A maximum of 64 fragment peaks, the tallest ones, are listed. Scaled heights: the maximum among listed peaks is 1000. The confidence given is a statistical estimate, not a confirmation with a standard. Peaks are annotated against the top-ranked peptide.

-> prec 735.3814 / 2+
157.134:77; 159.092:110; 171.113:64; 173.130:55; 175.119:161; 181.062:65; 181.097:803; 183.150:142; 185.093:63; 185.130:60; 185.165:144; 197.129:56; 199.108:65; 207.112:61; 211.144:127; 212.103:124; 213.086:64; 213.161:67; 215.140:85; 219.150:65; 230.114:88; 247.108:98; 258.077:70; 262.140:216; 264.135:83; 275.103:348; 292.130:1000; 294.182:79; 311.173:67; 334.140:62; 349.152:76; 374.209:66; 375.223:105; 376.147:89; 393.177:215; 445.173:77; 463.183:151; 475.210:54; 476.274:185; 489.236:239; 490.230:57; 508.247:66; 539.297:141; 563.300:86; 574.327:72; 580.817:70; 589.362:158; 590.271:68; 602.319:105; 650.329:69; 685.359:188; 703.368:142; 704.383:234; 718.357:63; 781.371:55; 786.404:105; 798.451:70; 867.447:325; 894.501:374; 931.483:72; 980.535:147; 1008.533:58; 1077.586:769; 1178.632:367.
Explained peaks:
262.14	y2
375.22	y3
476.27	y4
589.36	y5
704.38	y6
867.45	y7
980.54	y8
1077.59	y9
539.30	y9++
1178.63	y10
292.13	b2
393.18	b3
490.23	b4
580.82	y10-H2O++
275.10	b2-NH3
376.15	b3-NH3
264.14	a2
171.11	internal TP-CO
181.10	internal TP-H2O
183.15	internal PL-CO
197.13	internal LT-H2O
199.11	internal TP
211.14	internal PL
212.10	internal QT-H2O
215.14	internal LT
230.11	internal QT
374.21	internal PLY
489.24	internal PLYD
602.32	internal PLYDL
703.37	internal PLYDLT
Candidate: YQTPLYDLTIDK
Assignment confidence: 0.99
PTMs: none | Matched intensity: 68% | Cleavages seen: 9 of 11 | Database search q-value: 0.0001 | Source protein: Protein MEMO1 (A0A8R2AJF4)

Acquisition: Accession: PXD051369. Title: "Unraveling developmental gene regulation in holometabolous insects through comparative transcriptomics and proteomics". Taxonomy: Bombyx mori. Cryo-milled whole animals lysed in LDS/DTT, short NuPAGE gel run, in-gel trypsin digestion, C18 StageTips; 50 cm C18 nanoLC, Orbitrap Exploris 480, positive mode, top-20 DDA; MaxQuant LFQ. Recorded for this sample: material: whole animal; time: egg, freshly laid (white); stage: egg. Digest: trypsin. How were the spectra acquired? On Orbitrap Exploris 480, using HCD.